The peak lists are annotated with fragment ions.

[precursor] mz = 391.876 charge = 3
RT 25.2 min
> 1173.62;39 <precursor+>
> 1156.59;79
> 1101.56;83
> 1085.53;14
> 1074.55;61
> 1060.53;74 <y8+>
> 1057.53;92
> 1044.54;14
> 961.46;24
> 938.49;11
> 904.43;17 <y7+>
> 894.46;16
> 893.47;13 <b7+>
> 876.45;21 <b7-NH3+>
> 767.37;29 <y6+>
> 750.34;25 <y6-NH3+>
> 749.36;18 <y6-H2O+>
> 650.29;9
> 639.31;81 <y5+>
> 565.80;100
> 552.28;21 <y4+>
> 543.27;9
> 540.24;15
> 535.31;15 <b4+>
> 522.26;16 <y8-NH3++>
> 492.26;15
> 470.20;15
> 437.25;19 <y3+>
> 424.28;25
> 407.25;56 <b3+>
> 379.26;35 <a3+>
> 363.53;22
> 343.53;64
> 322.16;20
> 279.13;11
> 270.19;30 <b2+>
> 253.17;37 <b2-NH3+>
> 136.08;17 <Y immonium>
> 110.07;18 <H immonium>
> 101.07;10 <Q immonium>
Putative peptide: IRHQSDRYV
Confidence: very strong
PTMs: none; Intensity explained: 46%; Protein: Large ribosomal subunit protein eL32 (RPL32, P62910); Protein positions: 21-29; Neutral mass: 1172.606 Da; Stretches of unproven order: Y8-V9

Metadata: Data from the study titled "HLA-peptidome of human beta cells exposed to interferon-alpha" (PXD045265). The sample was taken from Homo sapiens. Sample details: strain: ECN90 beta-cell line; material: pancreatic beta cells; treatment: interferon-alpha; fraction: even HPLC fractions pool. Digestion: none; peptides measured without protease treatment. The peptides were measured on Q Exactive HF.